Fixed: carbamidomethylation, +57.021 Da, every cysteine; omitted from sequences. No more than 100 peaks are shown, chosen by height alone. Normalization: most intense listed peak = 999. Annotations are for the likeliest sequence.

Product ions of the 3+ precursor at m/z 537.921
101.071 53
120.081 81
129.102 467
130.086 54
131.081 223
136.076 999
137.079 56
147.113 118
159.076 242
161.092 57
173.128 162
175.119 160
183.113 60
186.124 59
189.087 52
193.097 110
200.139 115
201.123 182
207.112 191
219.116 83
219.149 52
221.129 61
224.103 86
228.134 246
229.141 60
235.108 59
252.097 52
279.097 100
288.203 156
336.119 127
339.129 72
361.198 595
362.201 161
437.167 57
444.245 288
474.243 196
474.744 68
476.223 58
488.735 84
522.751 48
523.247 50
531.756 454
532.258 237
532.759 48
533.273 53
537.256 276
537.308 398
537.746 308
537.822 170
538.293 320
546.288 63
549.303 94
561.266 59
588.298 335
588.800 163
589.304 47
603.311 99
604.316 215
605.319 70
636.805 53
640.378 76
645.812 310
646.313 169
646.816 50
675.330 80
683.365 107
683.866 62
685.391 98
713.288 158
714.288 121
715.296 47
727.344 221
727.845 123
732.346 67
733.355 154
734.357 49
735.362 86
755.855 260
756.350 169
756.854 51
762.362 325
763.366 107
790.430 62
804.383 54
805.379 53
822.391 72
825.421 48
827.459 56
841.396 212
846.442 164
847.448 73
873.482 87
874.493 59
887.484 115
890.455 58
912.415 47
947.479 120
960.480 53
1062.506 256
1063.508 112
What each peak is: y(1) +R = 175.119; y(2) +I = 288.203; y(9) = 1062.506; y(9)++ = 531.756; y(10)++ +L = 588.298; y(11)++ +D = 645.812; y(12)++ +Y = 727.344; y(13)++ +G = 755.855; b(2) +TG = 159.076; b(4) +YD = 437.167; b(9)++ = 476.223; y(9)-H2O++ = 522.751; y(9)-NH3++ = 523.247; y(11)-H2O++ = 636.805; a(2) = 131.081; internal GYD = 336.119; immonium Y = 136.076; immonium Y iso1 = 137.079; y(9)++ iso1 = 532.258; y(9)++ iso2 = 532.759; y(10)++ iso1 = 588.800; y(10)++ iso2 = 589.304; y(11)++ iso1 = 646.313; y(11)++ iso2 = 646.816; y(12)++ iso1 = 727.845; y(13)++ iso1 = 756.350; y(13)++ iso2 = 756.854; y(9) iso1 = 1063.508
Proposed sequence: TGYDLEGKSEDEIR
Confidence: confident
Other contenders: none found
Molecular formula: C67H106N18O28 | Theoretical neutral mass: 1610.7424 Da | Matched intensity: 37% | Bonds covered: 8 of 13 | Order not shown by the fragments: E6-S9, E10-E12

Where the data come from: The proteins underwent trypsin digestion. The spectra come from Orbitrap Exploris 480, and fragmentation was by HCD.